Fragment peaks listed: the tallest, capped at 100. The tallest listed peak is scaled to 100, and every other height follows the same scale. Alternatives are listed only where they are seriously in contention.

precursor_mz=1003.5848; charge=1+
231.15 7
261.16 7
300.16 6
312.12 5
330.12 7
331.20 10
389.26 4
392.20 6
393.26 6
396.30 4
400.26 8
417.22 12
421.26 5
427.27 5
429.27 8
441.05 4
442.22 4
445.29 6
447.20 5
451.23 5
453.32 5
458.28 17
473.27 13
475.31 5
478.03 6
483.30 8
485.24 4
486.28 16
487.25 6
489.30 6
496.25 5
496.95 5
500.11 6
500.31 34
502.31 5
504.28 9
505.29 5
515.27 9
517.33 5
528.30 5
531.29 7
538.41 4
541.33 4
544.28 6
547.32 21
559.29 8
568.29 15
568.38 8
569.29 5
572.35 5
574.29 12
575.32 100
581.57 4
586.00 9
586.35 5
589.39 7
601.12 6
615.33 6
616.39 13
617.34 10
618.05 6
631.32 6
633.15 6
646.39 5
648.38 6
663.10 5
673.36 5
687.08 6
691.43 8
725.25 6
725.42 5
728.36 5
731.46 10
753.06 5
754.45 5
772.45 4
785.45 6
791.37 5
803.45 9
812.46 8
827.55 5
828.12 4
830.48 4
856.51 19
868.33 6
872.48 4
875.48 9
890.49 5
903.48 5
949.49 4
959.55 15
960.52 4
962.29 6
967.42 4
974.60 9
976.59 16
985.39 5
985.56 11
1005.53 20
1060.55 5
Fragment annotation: 389.26 [b(3)]; 429.27 [y(4)]; 487.25 [b(4)-NH3]; 500.31 [y(5)]; 504.28 [b(4)]; 505.29 [b(4) M+1]; 547.32 [a(5)]; 575.32 [b(5)]; 615.33 [y(6)]; 785.45 [b(7)]; 872.48 [b(8)]; 875.48 [y(8)]; 985.56 [p-H2O]
Candidates, best first:
1. KLFDAPLSI, probability 99%
PTMs: none; Theoretical neutral mass: 1002.5750 Da; Matched intensity: 27%; Backbone bonds with an ion: 6 of 8; Measured neutral mass: 1002.578 Da; Residues the ladder does not order: L2-F3, P6-L7

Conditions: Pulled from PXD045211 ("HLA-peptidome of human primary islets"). The sample derives from Homo sapiens. The peptides were not produced by a protease digestion step. For these measurements the instrument was timsTOF SCP.